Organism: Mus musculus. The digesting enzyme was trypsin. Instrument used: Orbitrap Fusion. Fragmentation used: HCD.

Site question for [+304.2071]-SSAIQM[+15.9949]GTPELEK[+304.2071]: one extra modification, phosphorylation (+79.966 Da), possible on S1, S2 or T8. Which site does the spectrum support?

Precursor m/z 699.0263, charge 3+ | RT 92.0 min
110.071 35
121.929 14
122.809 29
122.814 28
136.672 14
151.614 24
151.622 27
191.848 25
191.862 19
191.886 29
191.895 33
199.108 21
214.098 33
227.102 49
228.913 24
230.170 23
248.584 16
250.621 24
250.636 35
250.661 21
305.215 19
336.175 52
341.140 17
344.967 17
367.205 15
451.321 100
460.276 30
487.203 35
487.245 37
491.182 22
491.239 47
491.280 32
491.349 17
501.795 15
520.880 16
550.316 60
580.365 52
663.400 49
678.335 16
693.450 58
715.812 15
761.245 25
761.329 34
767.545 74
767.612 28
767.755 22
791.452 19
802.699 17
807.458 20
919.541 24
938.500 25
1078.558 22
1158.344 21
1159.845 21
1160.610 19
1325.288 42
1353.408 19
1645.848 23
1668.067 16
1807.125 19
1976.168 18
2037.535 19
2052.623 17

T8 is the site: [+304.2071]-SSAIQM[+15.9949]GT[+79.9663]PELEK[+304.2071]. Ion(s) b3 at 550.316, b4 at 663.400 and b6 at 938.500: match for T8, no match for S2. Agreement with b3 at 550.316, b4 at 663.400 and b6 at 938.500 is found for T8 but not for S1.

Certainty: 99%
Ions assigned: 451.32 (y1), 580.37 (y2), 693.45 (y3), 919.54 (y5), 460.28 (y5²⁺), 550.32 (b3), 663.40 (b4), 791.45 (b5), 938.50 (b6), 501.80 (y6-H3PO4²⁺), 1078.56 (b8-H3PO4), 305.22 (tag ion)